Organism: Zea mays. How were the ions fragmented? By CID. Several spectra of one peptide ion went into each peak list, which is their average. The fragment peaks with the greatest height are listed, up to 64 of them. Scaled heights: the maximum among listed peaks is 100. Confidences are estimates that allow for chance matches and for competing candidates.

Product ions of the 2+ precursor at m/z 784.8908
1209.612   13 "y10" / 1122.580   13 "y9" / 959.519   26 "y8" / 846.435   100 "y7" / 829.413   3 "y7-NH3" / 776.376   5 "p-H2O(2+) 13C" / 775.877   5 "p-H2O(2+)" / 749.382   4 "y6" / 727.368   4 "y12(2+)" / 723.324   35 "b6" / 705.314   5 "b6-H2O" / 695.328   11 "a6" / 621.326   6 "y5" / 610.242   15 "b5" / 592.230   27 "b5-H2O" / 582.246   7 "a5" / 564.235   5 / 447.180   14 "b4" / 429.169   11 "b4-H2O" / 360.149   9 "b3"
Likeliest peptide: DPFSYLPQGFLER
Reliability: confident
PTMs: none
Residues the ladder does not order: P2-F3, G9-R13